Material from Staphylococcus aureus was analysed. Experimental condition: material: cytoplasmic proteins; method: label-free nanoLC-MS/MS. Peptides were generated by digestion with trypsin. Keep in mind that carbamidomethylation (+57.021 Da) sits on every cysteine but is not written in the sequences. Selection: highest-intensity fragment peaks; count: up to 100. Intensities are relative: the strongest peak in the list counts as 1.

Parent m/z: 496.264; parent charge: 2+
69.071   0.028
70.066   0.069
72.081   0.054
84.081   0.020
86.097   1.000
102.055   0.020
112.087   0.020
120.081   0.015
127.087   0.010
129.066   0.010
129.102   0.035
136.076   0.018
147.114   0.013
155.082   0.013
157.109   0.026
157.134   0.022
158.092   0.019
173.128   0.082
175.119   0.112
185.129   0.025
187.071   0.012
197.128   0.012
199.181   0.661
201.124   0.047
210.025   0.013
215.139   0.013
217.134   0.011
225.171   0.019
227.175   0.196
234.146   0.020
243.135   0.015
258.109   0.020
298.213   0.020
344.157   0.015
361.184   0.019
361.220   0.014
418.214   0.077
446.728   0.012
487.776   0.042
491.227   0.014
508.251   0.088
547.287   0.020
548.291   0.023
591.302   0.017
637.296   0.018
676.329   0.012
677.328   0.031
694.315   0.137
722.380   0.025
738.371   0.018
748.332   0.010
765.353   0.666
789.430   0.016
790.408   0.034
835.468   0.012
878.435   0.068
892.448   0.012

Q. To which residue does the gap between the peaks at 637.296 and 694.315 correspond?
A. gap=57.019; residue=glycine (G); residue mass=57.021

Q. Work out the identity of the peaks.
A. 175.119 y1 | 361.184 y3 | 508.251 y4 | 637.296 y5 | 694.315 y6 | 765.353 y7 | 878.435 y8 | 227.175 b2 | 298.213 b3 | 157.109 y1-H2O | 158.092 y1-NH3 | 344.157 y3-NH3 | 491.227 y4-NH3 | 748.332 y7-NH3 | 199.181 a2 | 129.066 internal-AG | 157.134 internal-IA-CO | 185.129 internal-IA | 187.071 internal-GE | 258.109 internal-AGE | 86.097 L/I immonium | 102.055 E immonium | 112.087 R-NH3 immonium | 120.081 F immonium

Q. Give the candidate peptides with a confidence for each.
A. IIAGEFGER (99%)